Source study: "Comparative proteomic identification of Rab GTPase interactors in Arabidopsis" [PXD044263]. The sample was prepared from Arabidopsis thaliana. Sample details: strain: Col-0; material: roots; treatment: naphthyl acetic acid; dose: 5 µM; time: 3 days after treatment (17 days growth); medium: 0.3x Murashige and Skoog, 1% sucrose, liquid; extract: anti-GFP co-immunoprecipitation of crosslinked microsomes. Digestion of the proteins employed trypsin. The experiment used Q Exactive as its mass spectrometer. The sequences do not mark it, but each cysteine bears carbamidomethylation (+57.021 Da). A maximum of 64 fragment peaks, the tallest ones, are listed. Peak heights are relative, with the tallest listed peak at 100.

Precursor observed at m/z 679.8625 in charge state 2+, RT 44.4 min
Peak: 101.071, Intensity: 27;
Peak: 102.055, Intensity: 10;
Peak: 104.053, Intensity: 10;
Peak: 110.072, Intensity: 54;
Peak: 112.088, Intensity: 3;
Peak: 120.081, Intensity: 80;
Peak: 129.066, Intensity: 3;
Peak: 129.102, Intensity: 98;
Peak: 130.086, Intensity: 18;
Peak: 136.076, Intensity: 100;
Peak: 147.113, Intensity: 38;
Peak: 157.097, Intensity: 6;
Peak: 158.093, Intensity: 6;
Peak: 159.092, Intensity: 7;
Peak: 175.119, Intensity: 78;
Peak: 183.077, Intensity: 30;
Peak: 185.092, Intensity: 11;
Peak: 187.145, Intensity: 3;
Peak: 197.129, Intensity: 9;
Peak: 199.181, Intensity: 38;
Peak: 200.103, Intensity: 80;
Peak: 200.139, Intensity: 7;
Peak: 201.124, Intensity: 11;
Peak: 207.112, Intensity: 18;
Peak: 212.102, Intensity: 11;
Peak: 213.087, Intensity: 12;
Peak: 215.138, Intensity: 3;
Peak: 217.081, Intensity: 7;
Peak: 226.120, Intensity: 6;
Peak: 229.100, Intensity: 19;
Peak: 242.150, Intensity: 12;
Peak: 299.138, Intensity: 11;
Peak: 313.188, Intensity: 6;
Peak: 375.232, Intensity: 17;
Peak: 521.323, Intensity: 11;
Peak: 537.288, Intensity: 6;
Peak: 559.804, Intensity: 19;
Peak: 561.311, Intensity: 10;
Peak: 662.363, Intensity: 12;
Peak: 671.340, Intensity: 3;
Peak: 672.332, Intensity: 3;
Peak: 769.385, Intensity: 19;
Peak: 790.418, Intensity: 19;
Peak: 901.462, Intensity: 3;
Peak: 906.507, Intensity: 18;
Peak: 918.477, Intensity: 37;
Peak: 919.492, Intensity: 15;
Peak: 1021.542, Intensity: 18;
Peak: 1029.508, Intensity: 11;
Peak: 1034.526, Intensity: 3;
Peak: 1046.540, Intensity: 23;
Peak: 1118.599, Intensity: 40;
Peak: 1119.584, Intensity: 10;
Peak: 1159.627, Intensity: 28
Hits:
1. AQLQQQTWTVR [firm, 99%]
Calculated monoisotopic mass: 1357.7102 Da
Mass error: +0.1 ppm
Backbone bonds with an ion: 8 of 10
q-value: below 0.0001
Order not fixed by the main ion series: A1-Q2, T9-V10
Annotation: imm(Q) (101.071) | imm(R-NH3) (112.088) | y1-NH3 (158.093) | imm(W) (159.092) | y1 (175.119) | b2-NH3 (183.077) | b2 (200.103) | b3 (313.188) | y3 (375.232) | y4 (561.311) | y5 (662.363) | parent-NH3^2 (671.340) | y6 (790.418) | y7-NH3 (901.462) | y7 (918.477) | y8-NH3 (1029.508) | y8 (1046.540) | y9 (1159.627)